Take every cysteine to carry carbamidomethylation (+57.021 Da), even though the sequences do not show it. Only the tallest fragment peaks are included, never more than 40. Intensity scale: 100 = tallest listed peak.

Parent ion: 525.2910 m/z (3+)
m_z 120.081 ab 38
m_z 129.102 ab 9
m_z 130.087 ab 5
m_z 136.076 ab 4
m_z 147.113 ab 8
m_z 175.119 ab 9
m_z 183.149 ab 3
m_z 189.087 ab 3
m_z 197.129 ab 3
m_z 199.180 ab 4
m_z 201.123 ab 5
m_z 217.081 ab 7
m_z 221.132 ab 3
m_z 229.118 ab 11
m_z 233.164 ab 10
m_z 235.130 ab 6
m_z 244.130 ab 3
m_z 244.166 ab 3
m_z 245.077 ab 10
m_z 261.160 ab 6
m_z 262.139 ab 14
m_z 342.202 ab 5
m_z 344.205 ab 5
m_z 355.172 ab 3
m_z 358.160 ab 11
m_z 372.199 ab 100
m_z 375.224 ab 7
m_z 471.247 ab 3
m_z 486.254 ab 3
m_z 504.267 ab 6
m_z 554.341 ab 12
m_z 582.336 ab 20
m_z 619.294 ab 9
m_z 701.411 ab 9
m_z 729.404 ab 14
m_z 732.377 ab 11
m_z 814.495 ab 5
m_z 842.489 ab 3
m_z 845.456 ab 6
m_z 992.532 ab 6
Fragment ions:
| m/z | ion |
|---|---|
| 120.081 | F immonium |
| 129.102 | y1-H2O |
| 130.087 | y1-NH3 |
| 147.113 | y1 |
| 201.123 | internal LD-CO |
| 217.081 | internal DE-CO |
| 229.118 | internal LD |
| 233.164 | internal LF-CO |
| 235.130 | b4^2 |
| 244.130 | y2-H2O |
| 245.077 | internal DE |
| 261.160 | internal LF |
| 262.139 | y2 |
| 342.202 | internal LLD |
| 344.205 | a3 |
| 355.172 | b3-NH3 |
| 358.160 | internal LDE |
| 372.199 | b3 |
| 375.224 | y3 |
| 471.247 | internal LLDE |
| 486.254 | y4-H2O |
| 504.267 | y4 |
| 554.341 | a5 |
| 582.336 | b5 |
| 619.294 | y5 |
| 701.411 | a6 |
| 729.404 | b6 |
| 732.377 | y6 |
| 814.495 | a7 |
| 842.489 | b7 |
| 845.456 | y7 |
| 992.532 | y8 |
Peptide: RTNPLFLLDEIDK, secure, 99%
Precursor error: +0.0 ppm; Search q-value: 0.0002; Observed mass: 1572.851 Da

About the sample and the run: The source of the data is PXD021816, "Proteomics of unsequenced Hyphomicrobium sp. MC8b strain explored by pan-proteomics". Material from Hyphomicrobium sp. MC8b was analysed. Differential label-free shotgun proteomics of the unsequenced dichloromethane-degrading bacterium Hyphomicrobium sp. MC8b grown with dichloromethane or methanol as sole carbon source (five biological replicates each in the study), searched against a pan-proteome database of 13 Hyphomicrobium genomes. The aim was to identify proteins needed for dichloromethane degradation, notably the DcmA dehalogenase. The sample: strain: MC8b; material: cells; medium: mineral minimal medium; time: exponential phase; genome: PRJEB40967. Cleavage enzyme: trypsin. Tandem mass spectra were obtained on Q Exactive HF.